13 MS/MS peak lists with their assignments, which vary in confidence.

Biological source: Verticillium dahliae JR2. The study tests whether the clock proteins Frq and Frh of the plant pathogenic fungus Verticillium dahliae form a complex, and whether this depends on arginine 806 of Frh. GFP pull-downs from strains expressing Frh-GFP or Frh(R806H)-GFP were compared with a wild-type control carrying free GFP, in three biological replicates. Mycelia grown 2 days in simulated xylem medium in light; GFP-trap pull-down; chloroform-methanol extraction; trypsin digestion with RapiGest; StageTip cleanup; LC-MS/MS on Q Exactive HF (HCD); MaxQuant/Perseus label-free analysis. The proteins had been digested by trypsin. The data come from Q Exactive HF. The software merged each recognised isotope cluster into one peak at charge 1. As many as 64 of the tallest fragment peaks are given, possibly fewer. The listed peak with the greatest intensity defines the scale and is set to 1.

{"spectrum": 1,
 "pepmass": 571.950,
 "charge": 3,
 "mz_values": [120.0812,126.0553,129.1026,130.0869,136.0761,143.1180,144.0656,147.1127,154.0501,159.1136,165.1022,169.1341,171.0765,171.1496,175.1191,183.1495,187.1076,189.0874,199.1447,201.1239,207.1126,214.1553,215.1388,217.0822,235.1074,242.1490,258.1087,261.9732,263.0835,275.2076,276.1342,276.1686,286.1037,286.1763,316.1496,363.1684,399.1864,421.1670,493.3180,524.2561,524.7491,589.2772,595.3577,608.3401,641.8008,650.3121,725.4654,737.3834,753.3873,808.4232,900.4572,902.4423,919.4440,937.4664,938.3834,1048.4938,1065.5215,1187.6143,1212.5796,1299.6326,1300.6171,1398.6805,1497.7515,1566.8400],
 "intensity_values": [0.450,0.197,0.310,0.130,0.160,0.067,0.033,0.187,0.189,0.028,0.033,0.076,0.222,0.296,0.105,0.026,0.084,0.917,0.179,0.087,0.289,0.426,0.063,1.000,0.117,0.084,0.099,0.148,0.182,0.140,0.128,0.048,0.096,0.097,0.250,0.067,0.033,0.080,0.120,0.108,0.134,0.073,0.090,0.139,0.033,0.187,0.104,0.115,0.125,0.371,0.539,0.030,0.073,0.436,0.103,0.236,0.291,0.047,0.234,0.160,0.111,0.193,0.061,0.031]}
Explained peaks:
147.1127	y1+ +K
275.2076	y2+ +K
493.3180	y4+ +AF
608.3401	y5+ +D
737.3834	y6+ +E
808.4232	y7+ +A
937.4664	y8+ +E
1065.5215	y9+ +Q
1212.5796	y10+ +F
1299.6326	y11+ +S
650.3121	y11++
1398.6805	y12+ +V
1497.7515	y13+ +V
217.0822	b2+ +SE
316.1496	b3+ +V
129.1026	y1-H2O+
130.0869	y1-NH3+
919.4440	y8-H2O+
1048.4938	y9-NH3+
524.2561	y9-H2O++
524.7491	y9-NH3++
641.8008	y11-NH3++
189.0874	a2+
159.1136	internal-VS-CO
171.1496	internal-VV-CO
187.1076	internal-VS
199.1447	internal-VV
207.1126	internal-SF-CO
235.1074	internal-SF
258.1087	internal-QE
276.1342	internal-FQ
276.1686	internal-FK
286.1763	internal-VVS
363.1684	internal-SFQ
120.0812	F immonium
Suggested sequence: SEVVSFQEAEDAFKK, probability 99%
Formula: C76H116N18O27 | Calculated monoisotopic mass: 1712.8257 Da | Observed mass: 1712.828 Da | Stretches of unproven order: S1-E2, A12-F13

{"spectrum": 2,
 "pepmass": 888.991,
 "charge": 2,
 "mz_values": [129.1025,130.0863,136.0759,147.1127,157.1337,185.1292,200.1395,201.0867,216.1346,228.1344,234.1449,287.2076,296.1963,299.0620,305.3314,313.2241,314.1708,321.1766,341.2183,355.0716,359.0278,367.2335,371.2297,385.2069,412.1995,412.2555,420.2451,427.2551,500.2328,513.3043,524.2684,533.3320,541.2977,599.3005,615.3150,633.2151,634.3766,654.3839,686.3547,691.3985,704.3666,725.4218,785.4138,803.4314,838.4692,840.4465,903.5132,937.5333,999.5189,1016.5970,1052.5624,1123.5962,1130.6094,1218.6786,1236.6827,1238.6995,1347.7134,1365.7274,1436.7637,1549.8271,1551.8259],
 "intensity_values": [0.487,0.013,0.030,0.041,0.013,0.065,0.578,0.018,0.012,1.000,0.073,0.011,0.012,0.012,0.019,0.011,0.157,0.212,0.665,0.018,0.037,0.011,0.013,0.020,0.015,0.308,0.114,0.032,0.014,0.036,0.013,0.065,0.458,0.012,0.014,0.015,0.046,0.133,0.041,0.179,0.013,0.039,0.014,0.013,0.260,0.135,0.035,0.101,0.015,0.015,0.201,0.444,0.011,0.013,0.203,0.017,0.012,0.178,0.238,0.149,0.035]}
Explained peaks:
147.1127	y1+ +K
234.1449	y2+ +S
321.1766	y3+ +S
420.2451	y4+ +V
533.3320	y5+ +L
634.3766	y6+ +T
691.3985	y7+ +G
838.4692	y8+ +F
937.5333	y9+ +V
1052.5624	y10+ +D
1123.5962	y11+ +A
1236.6827	y12+ +I
1365.7274	y13+ +E
1436.7637	y14+ +A
228.1344	b2+ +[Carbamidomethyl]-VA
341.2183	b3+ +L
412.2555	b4+ +A
541.2977	b5+ +E
654.3839	b6+ +I
725.4218	b7+ +A
840.4465	b8+ +D
130.0863	y1-NH3+
216.1346	y2-H2O+
1218.6786	y12-H2O+
1347.7134	y13-H2O+
129.1025	a1+
200.1395	a2+
313.2241	a3+
513.3043	a5+
157.1337	internal-AL-CO
185.1292	internal-AL
201.0867	internal-AE
314.1708	internal-LAE
371.2297	internal-GTLV
385.2069	internal-ALAE
427.2551	internal-LAEI
Suggested sequence: [Carbamidomethyl]-VALAEIADVFGTLVSSK, probability 70%
Observed mass: 1775.967 Da

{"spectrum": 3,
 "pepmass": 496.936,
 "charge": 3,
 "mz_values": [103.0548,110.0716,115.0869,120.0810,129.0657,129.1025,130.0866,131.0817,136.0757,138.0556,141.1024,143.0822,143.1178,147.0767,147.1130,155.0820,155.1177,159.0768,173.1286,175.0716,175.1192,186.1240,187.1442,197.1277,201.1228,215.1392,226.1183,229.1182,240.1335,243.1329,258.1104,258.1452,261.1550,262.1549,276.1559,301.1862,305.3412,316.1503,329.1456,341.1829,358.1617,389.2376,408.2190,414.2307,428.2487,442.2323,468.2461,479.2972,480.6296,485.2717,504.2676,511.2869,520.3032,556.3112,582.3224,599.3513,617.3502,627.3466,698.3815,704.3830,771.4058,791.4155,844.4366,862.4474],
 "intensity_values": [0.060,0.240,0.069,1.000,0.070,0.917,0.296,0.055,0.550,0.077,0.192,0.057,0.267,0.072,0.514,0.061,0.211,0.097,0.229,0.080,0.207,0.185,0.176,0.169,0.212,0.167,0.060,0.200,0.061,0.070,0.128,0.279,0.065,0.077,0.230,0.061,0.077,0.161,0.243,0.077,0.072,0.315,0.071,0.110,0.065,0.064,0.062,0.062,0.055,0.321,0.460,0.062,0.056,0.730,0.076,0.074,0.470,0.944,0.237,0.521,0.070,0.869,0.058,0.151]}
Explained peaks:
147.1130	y1+ +K
276.1559	y2+ +E
389.2376	y3+ +L
504.2676	y4+ +D
617.3502	y5+ +L
704.3830	y6+ +S
791.4155	y7+ +S
862.4474	y8+ +A
186.1240	b1+ +[Carbamidomethyl]-K
414.2307	b3+ +LD
485.2717	b4+ +A
556.3112	b5+ +A
627.3466	b6+ +A
698.3815	b7+ +A
129.1025	y1-H2O+
130.0866	y1-NH3+
258.1452	y2-H2O+
844.4366	y8-H2O+
141.1024	b2-H2O++
468.2461	b4-NH3+
341.1829	b7-NH3++
599.3513	a6+
115.0869	internal-AA-CO
131.0817	internal-AS-CO
143.0822	internal-AA
147.0767	internal-SS-CO
159.0768	internal-AS
173.1286	internal-SL-CO
175.0716	internal-SS
201.1228	internal-SL
215.1392	internal-LE-CO
229.1182	internal-LD
243.1329	internal-LE
258.1104	internal-DAA
316.1503	internal-SLD
329.1456	internal-DAAA
358.1617	internal-DLE
Suggested sequence: [Carbamidomethyl]-KLDAAAASSLDLEK, probability 70%
Observed mass: 1487.786 Da

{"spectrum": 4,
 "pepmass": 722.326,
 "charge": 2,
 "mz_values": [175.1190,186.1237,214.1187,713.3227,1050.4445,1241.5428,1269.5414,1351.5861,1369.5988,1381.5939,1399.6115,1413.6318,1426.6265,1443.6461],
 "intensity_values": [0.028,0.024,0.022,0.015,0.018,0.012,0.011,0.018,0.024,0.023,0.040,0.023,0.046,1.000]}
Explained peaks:
175.1190	y1+ +R
214.1187	b2+ +NV
1269.5414	b12+
1050.4445	y10-NH3+
186.1237	a2+
1241.5428	a12+
713.3227	p-H2O++
1443.6461	p+
Suggested sequence: NVYPESTSNSPAR and a sodium ion in place of a proton (+21.982 Da), position not fixed by the fragments, probability 40%
Observed mass: 1442.637 Da

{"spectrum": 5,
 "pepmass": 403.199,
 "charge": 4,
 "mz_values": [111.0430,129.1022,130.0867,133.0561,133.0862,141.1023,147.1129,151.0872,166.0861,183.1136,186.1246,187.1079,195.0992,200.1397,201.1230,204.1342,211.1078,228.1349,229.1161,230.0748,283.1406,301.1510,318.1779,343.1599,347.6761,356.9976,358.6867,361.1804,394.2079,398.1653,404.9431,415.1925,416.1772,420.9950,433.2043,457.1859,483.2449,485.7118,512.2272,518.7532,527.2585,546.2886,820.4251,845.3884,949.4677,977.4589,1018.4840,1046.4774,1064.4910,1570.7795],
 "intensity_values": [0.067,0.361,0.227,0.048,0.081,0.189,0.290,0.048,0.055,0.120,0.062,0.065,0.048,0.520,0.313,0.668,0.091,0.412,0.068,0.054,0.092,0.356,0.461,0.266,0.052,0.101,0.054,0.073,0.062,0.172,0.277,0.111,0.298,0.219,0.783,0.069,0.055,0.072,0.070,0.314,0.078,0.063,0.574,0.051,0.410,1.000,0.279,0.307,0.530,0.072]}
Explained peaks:
147.1129	y1+ +K
204.1342	y2+ +G
318.1779	y3+ +N
433.2043	y4+ +D
546.2886	y5+ +L
485.7118	y9++
228.1349	b2+ +NL
343.1599	b3+ +D
977.4589	b9+
1064.4910	b10+ +S
129.1022	y1-H2O+
130.0867	y1-NH3+
186.1246	y2-H2O+
187.1079	y2-NH3+
301.1510	y3-NH3+
415.1925	y4-H2O+
416.1772	y4-NH3+
512.2272	y10-H2O++
211.1078	b2-NH3+
1046.4774	b10-H2O+
200.1397	a2+
949.4677	a9+
183.1136	internal-SL-H2O
201.1230	internal-SL
229.1161	internal-LD
Suggested sequence: NLDLLAAVESLDNGK with a calcium ion in place of two protons (+37.947 Da); the site is not settled, probability 90%
Observed mass: 1608.767 Da

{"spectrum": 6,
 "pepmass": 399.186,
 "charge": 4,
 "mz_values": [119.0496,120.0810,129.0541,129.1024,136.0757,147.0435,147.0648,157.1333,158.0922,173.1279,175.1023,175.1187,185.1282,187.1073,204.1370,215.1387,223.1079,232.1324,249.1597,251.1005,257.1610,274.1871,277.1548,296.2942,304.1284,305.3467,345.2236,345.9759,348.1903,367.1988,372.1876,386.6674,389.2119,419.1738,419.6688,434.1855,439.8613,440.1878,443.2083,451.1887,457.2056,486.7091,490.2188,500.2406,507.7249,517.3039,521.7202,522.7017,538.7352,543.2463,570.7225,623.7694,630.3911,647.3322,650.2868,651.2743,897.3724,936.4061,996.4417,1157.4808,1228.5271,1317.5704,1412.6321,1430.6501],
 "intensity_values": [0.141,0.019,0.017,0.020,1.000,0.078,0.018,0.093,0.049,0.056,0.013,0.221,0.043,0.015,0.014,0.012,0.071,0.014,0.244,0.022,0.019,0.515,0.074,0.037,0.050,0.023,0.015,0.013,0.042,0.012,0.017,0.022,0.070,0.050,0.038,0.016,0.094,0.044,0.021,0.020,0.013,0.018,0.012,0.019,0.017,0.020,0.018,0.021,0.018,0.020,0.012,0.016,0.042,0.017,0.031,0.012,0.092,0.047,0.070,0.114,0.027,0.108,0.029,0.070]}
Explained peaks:
175.1187	y1+ +R
274.1871	y2+ +V
389.2119	y3+ +D
897.3724	y7+
996.4417	y8+ +V
623.7694	y10++ +SY
1317.5704	y11+ +A
1430.6501	y12+ +I
277.1548	b2+ +YI
348.1903	b3+ +A
158.0922	y1-NH3+
257.1610	y2-NH3+
372.1876	y3-NH3+
440.1878	y7-H2O++
1228.5271	y10-H2O+
650.2868	y11-H2O++
1412.6321	y12-H2O+
249.1597	a2+
157.1333	internal-IA-CO
185.1282	internal-IA
223.1079	internal-SY-CO
251.1005	internal-SY
136.0757	Y immonium
Suggested sequence: YIASYVVQNEDVR and a calcium ion in place of two protons (+37.947 Da), position not fixed by the fragments, probability 90%
Observed mass: 1592.715 Da

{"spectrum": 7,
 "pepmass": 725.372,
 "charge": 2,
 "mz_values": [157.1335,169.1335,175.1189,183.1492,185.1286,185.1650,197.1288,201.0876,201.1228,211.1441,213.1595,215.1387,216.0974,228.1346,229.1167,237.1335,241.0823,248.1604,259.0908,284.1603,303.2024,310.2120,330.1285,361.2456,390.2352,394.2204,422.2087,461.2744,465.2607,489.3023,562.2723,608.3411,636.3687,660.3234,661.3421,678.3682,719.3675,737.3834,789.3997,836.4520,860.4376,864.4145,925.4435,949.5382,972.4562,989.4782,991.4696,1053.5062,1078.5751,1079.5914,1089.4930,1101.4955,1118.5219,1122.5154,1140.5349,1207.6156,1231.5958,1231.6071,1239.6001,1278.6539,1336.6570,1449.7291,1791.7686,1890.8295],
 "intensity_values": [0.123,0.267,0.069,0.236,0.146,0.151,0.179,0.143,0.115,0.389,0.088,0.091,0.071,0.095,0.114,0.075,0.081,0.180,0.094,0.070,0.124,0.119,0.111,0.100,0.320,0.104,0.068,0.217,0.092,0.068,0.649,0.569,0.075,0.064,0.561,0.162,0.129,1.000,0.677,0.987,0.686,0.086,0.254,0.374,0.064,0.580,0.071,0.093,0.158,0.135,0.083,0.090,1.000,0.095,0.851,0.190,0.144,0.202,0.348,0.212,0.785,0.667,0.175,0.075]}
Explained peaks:
248.1604	y2+ +TK
361.2456	y3+ +L
489.3023	y4+ +Q
636.3687	y5+ +F
925.4435	y7+ +C[Carbamidomethyl]E
1053.5062	y8+ +Q
1140.5349	y9+ +S
1239.6001	y10+ +V
1336.6570	y11+ +P
211.1441	b2+ +LP
310.2120	b3+ +V
1089.4930	b9+
1122.5154	y9-H2O+
660.3234	y11-NH3++
183.1492	a2+
284.1603	internal-PVS
Suggested sequence: LPVSQC[Carbamidomethyl]EFQLTK, probability 99%
Formula: C64H104N16O20S | Calculated monoisotopic mass: 1448.7334 Da | Observed mass: 1448.729 Da | Stretches of unproven order: C6-E7, T11-K12

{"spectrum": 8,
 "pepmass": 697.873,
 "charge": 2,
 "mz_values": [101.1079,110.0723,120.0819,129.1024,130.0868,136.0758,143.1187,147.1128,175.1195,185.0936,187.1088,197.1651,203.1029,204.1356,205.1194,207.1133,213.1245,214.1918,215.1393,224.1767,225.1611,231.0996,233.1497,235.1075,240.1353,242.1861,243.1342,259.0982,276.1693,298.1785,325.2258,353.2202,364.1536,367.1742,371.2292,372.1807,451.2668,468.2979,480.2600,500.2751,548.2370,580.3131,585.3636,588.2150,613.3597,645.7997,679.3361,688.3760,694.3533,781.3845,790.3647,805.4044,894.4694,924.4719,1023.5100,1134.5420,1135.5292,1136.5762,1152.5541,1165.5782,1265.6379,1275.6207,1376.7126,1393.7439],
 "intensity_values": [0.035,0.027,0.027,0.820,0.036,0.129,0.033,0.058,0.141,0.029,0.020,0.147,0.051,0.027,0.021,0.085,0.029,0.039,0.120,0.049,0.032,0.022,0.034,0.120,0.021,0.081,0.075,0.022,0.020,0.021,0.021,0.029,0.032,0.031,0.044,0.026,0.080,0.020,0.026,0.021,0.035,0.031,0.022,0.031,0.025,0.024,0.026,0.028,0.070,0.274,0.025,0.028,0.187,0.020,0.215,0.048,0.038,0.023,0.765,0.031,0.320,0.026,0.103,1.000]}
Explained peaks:
175.1195	y1+ +R
451.2668	y3+ +YI
580.3131	y4+ +E
694.3533	y5+ +N
781.3845	y6+ +S
894.4694	y7+ +L
1023.5100	y8+ +E
1152.5541	y9+ +E
1265.6379	y10+ +I
242.1861	b2+ +KI
371.2292	b3+ +E
500.2751	b4+ +E
613.3597	b5+ +L
1134.5420	y9-H2O+
1135.5292	y9-NH3+
224.1767	b2-H2O+
225.1611	b2-NH3+
353.2202	b3-H2O+
298.1785	b5-H2O++
101.1079	a1+
214.1918	a2+
585.3636	a5+
215.1393	internal-IE-CO
243.1342	internal-IE
136.0758	Y immonium
Suggested sequence: KIEELSNEYIR selected as M+1, probability 99%
Formula: C61H100N16O21 | Calculated monoisotopic mass: 1392.7249 Da | Observed mass: 1393.731 Da (M+1 peak) | Stretches of unproven order: Y9-I10

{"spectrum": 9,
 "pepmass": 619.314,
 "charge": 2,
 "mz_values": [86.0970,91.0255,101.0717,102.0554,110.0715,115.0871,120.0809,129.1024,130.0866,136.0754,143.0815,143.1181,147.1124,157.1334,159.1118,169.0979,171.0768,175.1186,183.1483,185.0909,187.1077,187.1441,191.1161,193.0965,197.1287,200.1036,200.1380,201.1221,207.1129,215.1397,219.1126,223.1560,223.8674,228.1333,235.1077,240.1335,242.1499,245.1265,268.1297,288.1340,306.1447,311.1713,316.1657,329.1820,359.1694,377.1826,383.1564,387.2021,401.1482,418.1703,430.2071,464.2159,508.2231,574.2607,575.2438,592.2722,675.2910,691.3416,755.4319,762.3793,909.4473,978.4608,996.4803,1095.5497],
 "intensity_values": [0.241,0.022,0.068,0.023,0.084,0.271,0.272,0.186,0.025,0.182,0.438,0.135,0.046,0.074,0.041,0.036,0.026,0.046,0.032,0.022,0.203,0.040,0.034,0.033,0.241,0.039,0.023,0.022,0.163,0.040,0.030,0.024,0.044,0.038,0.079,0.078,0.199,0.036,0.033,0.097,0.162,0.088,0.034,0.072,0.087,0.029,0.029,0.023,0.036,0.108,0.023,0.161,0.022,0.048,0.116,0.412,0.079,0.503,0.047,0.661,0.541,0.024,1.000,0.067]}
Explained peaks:
147.1124	y1+ +K
464.2159	y4+ +N[Ammonia-loss]GY
592.2722	y5+ +Q
691.3416	y6+ +V
762.3793	y7+ +A
909.4473	y8+ +F
996.4803	y9+ +S
1095.5497	y10+ +V
143.0815	b2+ +AA
242.1499	b3+ +V
329.1820	b4+ +S
129.1024	y1-H2O+
130.0866	y1-NH3+
575.2438	y5-NH3+
978.4608	y9-H2O+
311.1713	b4-H2O+
115.0871	a2+
159.1118	internal-VS-CO
169.0979	internal-VS-H2O
187.1077	internal-VS
191.1161	internal-FA-CO
200.1380	internal-VQ-CO
207.1129	internal-SF-CO
219.1126	internal-FA
228.1333	internal-VQ
235.1077	internal-SF
288.1340	internal-SFA-H2O
306.1447	internal-SFA
101.0717	Q immonium
120.0809	F immonium
136.0754	Y immonium
Suggested sequence: AAVSFAVQN[Ammonia-loss]GYK, probability 70%
Observed mass: 1236.613 Da

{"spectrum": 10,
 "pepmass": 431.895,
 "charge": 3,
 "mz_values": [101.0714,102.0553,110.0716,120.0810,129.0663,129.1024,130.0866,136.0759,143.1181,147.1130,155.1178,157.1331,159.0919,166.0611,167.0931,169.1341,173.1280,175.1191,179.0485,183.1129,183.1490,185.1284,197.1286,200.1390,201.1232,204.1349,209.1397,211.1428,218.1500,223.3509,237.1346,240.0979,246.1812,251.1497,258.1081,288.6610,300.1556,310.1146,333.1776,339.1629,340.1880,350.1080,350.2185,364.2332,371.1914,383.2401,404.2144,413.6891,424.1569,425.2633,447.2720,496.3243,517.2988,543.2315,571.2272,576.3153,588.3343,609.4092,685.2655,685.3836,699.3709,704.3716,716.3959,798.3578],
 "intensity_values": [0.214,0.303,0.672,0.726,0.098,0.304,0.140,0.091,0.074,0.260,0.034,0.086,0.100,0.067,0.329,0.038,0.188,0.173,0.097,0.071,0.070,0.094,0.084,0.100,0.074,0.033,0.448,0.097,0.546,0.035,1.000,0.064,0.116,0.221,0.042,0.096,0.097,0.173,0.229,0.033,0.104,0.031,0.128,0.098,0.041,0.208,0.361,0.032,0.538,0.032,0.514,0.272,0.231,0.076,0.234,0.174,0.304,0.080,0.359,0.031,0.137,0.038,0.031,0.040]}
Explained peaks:
147.1130	y1+ +K
246.1812	y2+ +V
383.2401	y3+ +H
496.3243	y4+ +I
609.4092	y5+ +I
310.1146	b2+ +[Carbamidomethyl]-HD
424.1569	b4+ +GG
571.2272	b5+ +F
685.2655	b6+ +N
798.3578	b7+ +I
129.1024	y1-H2O+
130.0866	y1-NH3+
167.0931	a1+
543.2315	a5+
350.2185	internal-IHV
364.2332	internal-IIH
110.0716	H immonium
120.0810	F immonium
Suggested sequence: [Carbamidomethyl]-HDGGFNIIHVK, probability 45% / H[Carbamidomethyl]DGGFNIIHVK, probability 20% / HD[Carbamidomethyl]GGFNIIHVK, probability 5%
The site of the modification is ambiguous.
Observed mass: 1292.663 Da

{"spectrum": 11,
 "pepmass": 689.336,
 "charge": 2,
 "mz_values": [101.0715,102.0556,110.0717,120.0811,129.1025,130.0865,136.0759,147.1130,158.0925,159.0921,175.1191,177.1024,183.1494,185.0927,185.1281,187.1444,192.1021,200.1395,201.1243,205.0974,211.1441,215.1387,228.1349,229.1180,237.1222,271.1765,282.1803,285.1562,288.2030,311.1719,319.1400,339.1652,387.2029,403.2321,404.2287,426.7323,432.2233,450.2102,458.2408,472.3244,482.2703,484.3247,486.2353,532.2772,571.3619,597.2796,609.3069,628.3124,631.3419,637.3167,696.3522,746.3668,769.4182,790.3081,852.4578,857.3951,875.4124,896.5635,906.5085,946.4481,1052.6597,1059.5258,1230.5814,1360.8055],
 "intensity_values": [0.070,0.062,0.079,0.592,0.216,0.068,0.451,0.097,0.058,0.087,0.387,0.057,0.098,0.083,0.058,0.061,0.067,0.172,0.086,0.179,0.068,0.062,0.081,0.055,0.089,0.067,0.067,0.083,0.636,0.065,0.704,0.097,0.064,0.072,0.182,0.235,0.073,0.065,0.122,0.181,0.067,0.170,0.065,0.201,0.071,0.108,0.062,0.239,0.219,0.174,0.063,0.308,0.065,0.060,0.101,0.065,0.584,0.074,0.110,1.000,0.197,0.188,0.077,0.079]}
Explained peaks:
175.1191	y1+ +R
288.2030	y2+ +L
403.2321	y3+ +D
532.2772	y4+ +E
631.3419	y5+ +V
746.3668	y6+ +D
875.4124	y7+ +E
946.4481	y8+ +A
1059.5258	y9+ +L
205.0974	b2+ +FG
319.1400	b3+ +N
432.2233	b4+ +L
158.0925	y1-NH3+
271.1765	y2-NH3+
857.3951	y7-H2O+
486.2353	b5-NH3+
177.1024	a2+
404.2287	a4+
185.1281	internal-LA
200.1395	internal-NL-CO
201.1243	internal-VE-CO
228.1349	internal-NL
229.1180	internal-VE
285.1562	internal-GNL
102.0556	E immonium
120.0811	F immonium
Suggested sequence: FGNLAEDVEDLR, probability 99%
Formula: C59H92N16O22 | Calculated monoisotopic mass: 1376.6572 Da | Observed mass: 1376.657 Da | Stretches of unproven order: F1-G2

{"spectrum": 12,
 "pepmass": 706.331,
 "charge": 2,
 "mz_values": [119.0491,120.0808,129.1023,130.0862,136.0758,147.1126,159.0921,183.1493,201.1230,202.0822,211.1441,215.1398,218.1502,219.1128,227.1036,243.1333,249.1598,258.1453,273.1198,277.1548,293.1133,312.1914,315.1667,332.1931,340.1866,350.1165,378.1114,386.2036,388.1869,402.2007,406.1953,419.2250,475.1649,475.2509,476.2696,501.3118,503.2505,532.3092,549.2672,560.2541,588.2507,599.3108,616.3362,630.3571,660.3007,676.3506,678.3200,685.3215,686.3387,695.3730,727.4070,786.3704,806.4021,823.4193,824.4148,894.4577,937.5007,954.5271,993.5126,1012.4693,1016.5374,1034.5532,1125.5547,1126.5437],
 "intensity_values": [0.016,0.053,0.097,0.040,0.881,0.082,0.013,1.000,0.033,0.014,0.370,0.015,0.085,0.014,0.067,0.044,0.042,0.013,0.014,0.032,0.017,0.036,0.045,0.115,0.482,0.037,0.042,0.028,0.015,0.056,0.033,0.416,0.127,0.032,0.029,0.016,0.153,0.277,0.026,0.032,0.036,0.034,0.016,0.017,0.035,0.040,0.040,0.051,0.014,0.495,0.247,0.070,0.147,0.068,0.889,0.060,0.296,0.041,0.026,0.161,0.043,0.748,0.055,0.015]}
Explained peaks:
147.1126	y1+ +K
218.1502	y2+ +A
332.1931	y3+ +N
419.2250	y4+ +S
532.3092	y5+ +I
695.3730	y6+ +Y
824.4148	y7+ +E
937.5007	y8+ +I
1034.5532	y9+ +P
599.3108	y10++ +Y
378.1114	b3+ +C[Pyro-carbamidomethyl]AY
475.1649	b4+ +P
588.2507	b5+ +I
129.1023	y1-H2O+
130.0862	y1-NH3+
201.1230	y2-NH3+
315.1667	y3-NH3+
402.2007	y4-NH3+
806.4021	y7-H2O+
1016.5374	y9-H2O+
350.1165	a3+
560.2541	a5+
183.1493	internal-PI-CO
202.0822	internal-SN
211.1441	internal-PI
215.1398	internal-IE-CO
243.1333	internal-IE
249.1598	internal-YI-CO
273.1198	internal-SNA
277.1548	internal-YI
293.1133	internal-EY
340.1866	internal-PIE
386.2036	internal-ISNA
388.1869	internal-IEY-H2O
406.1953	internal-IEY
503.2505	internal-YPIE
616.3362	internal-PIEYI
136.0758	Y immonium
Suggested sequence: C[Pyro-carbamidomethyl]AYPIEYISNAK, probability 75%
Observed mass: 1410.647 Da

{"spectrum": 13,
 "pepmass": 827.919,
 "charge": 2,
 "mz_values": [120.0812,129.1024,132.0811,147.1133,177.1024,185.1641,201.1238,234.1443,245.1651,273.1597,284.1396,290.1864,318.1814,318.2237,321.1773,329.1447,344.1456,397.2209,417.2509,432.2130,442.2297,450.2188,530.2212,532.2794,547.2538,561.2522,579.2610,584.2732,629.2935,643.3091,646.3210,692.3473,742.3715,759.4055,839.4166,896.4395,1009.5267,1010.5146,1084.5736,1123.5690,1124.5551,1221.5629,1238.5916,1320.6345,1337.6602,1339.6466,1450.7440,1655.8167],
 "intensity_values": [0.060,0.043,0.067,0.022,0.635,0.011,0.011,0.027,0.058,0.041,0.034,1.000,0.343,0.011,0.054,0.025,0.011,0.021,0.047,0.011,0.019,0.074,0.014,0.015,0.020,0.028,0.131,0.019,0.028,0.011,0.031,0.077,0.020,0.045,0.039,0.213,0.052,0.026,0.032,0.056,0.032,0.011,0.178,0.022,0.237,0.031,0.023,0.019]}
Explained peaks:
147.1133	y1+ +K
234.1443	y2+ +S
321.1773	y3+ +S
450.2188	y4+ +E
579.2610	y5+ +E
692.3473	y6+ +I
839.4166	y7+ +F
896.4395	y8+ +G
1009.5267	y9+ +L
1123.5690	y10+ +N
1238.5916	y11+ +D
1337.6602	y12+ +V
1450.7440	y13+ +L
318.1814	b2+ +[Carbamidomethyl]-FL
417.2509	b3+ +V
532.2794	b4+ +D
646.3210	b5+ +N
759.4055	b6+ +L
129.1024	y1-H2O+
432.2130	y4-H2O+
561.2522	y5-H2O+
1221.5629	y11-NH3+
1320.6345	y12-NH3+
629.2935	b5-NH3+
742.3715	b6-NH3+
177.1024	a1+
290.1864	a2+
329.1447	internal-VDN
442.2297	internal-LVDN
120.0812	F immonium
Suggested sequence: [Carbamidomethyl]-FLVDNLGFIEESSK, probability 70%
Observed mass: 1653.823 Da